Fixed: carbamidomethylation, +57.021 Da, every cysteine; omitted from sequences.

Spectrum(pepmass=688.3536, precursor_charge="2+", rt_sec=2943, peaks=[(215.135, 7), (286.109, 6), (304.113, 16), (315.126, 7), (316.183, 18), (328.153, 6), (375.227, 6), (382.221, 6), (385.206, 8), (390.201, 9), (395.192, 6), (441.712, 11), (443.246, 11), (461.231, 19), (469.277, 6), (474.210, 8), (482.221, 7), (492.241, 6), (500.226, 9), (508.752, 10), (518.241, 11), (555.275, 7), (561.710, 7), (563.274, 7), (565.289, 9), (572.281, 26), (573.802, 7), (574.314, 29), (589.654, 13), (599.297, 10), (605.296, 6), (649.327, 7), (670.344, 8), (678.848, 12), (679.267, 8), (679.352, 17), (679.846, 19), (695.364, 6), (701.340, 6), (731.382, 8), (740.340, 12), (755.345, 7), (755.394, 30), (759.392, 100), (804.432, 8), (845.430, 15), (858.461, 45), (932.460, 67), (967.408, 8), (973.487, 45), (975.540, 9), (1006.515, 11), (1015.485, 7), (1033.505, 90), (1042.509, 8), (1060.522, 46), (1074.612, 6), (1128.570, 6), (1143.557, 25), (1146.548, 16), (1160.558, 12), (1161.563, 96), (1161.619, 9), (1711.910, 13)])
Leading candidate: TLTSDVANLANEK
ID confidence: very strong, 99%
Elemental formula: C57H98N16O23
Calculated monoisotopic mass: 1374.6991 Da
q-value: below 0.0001
Protein: Rho-associated protein kinase 2 (ROCK2, Q28021)
Location: 977-989
Taxon: Bos taurus
Measured neutral mass: 1374.693 Da
Fragment assignments: 215.14 is b2; 304.11 is internal TSD; 315.13 is internal ANE; 316.18 is b3; 385.21 is b4-H2O; 461.23 is y4; 500.23 is b5-H2O; 518.24 is b5; 572.28 is y11-H2O^2; 574.31 is y5; 599.30 is b6-H2O; 679.35 is precursor-H2O^2; 759.39 is y7; 858.46 is y8; 973.49 is y9; 1042.51 is y10-H2O; 1060.52 is y10; 1143.56 is y11-H2O; 1161.56 is y11
Probably co-isolated: DILTSNNIEVEK [z=2] - 443.25 is b4; 731.38 is y6; 845.43 is y7; 932.46 is y8; 1033.51 is y9

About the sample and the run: Taxon: Bos taurus. Recorded for this sample: strain: Holstein (donor dams); material: pooled embryos; setting: developed in vivo; time: blastocyst. The proteins had been digested by trypsin. The data come from timsTOF Pro.